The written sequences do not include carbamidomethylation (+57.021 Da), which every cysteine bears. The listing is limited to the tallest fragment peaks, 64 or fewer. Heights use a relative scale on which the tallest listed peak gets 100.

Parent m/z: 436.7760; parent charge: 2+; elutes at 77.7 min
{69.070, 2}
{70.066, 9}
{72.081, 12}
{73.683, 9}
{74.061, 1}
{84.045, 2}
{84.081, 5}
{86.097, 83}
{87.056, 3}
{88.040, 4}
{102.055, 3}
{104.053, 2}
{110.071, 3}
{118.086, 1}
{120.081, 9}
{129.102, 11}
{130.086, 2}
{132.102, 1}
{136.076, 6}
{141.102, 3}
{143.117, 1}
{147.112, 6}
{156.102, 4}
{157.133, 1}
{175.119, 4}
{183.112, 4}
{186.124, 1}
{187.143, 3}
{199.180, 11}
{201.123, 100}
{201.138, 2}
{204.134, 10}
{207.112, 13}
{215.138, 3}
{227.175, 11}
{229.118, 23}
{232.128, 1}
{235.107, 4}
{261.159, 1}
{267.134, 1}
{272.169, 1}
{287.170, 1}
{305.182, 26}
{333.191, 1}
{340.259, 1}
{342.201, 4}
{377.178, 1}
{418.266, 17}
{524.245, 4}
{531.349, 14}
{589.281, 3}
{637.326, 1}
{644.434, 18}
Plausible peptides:
  DIIIITGK: near certain
Mods: none; Elemental formula: C40H73N9O12; Calculated mass: 871.5379 Da; Precursor mass error: -0.5 ppm; Bond coverage: 6 of 7; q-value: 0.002; From protein: K Homology domain-containing protein (NEMVEDRAFT_v1g211503, A7SFJ6); Taxon: Nematostella vectensis; Measured neutral mass: 871.537 Da; Order not shown by the fragments: D1-I2
Peak annotations:
T immonium 74.061
K-NH3 immonium 84.081
L/I immonium 86.097
a1 88.040
y1-H2O 129.102
y1-NH3 130.086
y1 147.112
y2-H2O 186.124
int. IT-CO 187.143
int. II-CO 199.180
a2 201.123
y2 204.134
int. IT 215.138
int. II 227.175
b2 229.118
y3-H2O 287.170
y3 305.182
int. III 340.259
b3 342.201
y4 418.266
y5 531.349
y6 644.434

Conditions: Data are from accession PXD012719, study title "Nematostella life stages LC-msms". Taxonomy: Nematostella vectensis. Proteins were cut into peptides with trypsin. Instrument: Q Exactive (fragmentation by HCD).